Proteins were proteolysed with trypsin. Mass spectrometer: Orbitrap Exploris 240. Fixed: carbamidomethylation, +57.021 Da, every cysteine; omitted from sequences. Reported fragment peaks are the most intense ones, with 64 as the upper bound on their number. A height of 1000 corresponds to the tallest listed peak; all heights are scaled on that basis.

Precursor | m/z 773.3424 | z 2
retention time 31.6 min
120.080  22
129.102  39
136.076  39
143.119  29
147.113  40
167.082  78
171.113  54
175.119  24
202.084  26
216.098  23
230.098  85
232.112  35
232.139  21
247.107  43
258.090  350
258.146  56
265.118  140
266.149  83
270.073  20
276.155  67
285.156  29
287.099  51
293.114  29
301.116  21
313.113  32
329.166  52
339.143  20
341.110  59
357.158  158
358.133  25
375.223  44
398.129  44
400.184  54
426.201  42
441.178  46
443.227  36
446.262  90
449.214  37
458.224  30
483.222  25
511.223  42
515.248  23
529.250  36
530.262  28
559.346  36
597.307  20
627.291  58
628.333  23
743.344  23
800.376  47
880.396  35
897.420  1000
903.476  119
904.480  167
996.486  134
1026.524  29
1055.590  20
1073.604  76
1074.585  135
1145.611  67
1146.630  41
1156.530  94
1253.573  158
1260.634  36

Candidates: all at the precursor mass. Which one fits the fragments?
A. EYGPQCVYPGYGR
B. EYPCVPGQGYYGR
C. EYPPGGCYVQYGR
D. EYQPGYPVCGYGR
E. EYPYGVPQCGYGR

EYPCVPGQGYYGR, option B.

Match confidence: 99%
Annotation: immonium Y 136.076 | y_1 175.119 | y_2 232.139 | a_2 265.118 | b_2 293.114 | internal PCV 357.158 | internal GYYG 441.178 | y_8^2+ 449.214 | y_11^2+ 627.291 | y_6 743.344 | y_7 800.376 | y_8-NH3 880.396 | y_8 897.420 | y_9 996.486 | y_10 1156.530 | y_11 1253.573
Probably mixed in: LGNDAGISQEIAVEK/2 at m/z 772.40, with y_1 147.113 | b_2 171.113 | y_2 276.155 | b_3 285.156 | y_3 375.223 | b_4 400.184 | y_4 446.262 | y_5 559.346 | y_8 903.476